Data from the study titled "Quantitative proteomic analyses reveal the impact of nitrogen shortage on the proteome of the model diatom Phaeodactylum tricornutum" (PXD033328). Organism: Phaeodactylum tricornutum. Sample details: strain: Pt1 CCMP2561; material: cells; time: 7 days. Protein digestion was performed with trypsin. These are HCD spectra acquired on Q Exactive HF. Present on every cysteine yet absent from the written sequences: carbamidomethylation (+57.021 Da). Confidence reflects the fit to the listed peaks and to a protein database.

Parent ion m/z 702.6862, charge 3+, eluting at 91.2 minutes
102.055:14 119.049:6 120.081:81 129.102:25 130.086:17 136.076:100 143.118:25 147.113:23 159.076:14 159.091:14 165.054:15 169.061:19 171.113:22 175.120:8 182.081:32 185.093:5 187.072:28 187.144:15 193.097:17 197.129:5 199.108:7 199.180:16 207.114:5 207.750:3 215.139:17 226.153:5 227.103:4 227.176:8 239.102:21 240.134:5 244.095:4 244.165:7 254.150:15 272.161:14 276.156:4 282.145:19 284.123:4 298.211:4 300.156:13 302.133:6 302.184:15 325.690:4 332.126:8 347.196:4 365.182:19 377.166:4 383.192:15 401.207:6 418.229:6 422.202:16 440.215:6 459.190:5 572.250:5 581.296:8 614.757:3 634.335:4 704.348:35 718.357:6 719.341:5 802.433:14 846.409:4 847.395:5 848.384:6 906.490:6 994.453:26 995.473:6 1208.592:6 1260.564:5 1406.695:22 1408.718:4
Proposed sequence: EGLTGLEPTTLFEHYAAEK (0.99)
Chemical formula: C95H144N22O32; Calculated mass: 2105.0317 Da; Mass error: +2.4 ppm; Matched intensity: 61%; Cleavages seen: 13 of 18; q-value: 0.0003; Taxon: Phaeodactylum tricornutum; Precursor neutral mass: 2105.037 Da
Identified fragments: a1+ (102.055), F immonium (120.081), y1-H2O+ (129.102), y1-NH3+ (130.086), Y immonium (136.076), internal GL-CO (143.118), y1+ (147.113), a2+ (159.076), b2-H2O+ (169.061), internal GL (171.113), b2+ (187.072), internal LT-CO (187.144), internal LT-H2O (197.129), internal PT (199.108), internal LT (215.139), internal EP (227.103), a3+ (272.161), y2+ (276.156), b3-H2O+ (282.145), b3+ (300.156), y3+ (347.196), b4-H2O+ (383.192), b4+ (401.207), y4+ (418.229), b5-H2O+ (440.215), y5+ (581.296), y6+ (718.357), y7+ (847.395), y8+ (994.453), y10+ (1208.592), y12+ (1406.695)